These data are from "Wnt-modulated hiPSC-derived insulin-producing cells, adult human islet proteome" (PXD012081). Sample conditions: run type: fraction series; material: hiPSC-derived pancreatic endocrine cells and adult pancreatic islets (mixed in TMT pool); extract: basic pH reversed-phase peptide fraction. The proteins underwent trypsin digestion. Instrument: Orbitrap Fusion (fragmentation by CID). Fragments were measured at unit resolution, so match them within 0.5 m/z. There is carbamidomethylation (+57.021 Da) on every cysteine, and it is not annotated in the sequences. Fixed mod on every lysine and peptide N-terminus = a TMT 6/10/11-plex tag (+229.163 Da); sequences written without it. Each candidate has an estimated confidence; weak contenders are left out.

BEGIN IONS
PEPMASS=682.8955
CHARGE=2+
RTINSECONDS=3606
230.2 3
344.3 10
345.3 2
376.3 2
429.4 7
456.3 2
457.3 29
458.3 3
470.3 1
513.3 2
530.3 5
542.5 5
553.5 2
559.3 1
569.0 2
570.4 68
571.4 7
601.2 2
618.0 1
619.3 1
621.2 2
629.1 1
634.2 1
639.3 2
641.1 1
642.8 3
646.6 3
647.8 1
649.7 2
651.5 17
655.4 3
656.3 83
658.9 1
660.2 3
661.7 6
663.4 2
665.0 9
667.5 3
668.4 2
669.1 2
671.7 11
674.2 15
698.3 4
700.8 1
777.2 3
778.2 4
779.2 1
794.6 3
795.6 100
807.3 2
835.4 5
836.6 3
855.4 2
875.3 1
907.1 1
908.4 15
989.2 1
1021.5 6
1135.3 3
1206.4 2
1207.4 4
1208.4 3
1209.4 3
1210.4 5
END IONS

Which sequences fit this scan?
  NLLPPAPGNSR - near certain, 99%

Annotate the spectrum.
b1 = 344.3, a2 = 429.4, b2 = 457.3, b2 13C = 458.3, y5 = 530.3, a3 = 542.5, b3 = 570.4, b3 13C = 571.4, a4 = 639.3, b4 = 667.5, y7 = 698.3, y8 = 795.6, b6 = 835.4, y9 = 908.4, y10 = 1021.5